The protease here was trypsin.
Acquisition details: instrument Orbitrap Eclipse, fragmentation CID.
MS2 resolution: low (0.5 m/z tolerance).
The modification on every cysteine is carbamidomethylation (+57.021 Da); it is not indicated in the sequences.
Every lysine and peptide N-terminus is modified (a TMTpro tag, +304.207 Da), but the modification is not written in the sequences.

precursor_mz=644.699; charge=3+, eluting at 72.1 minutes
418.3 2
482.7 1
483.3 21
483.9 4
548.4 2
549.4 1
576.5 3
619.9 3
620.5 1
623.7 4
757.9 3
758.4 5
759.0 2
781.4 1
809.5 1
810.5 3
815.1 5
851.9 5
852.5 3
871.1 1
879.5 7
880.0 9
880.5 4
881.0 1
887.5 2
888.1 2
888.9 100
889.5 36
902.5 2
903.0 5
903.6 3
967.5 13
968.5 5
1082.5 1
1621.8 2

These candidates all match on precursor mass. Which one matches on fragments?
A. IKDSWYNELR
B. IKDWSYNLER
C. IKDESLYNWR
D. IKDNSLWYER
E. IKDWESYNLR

Selected: B, IKDWSYNLER. Tally of matched b and y ions: 10 for A, 12 for B, 7 for C, 8 for D and 9 for E.

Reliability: 0.99
Assignments: 418.3: b1 | 483.3: b3^2 | 576.5: b4^2 | 619.9: b5^2 | 757.9: y9^2 | 781.4: y6 | 815.1: b8^2 | 879.5: b9^2 | 967.5: y7 | 968.5: y7 M+1 | 1082.5: y8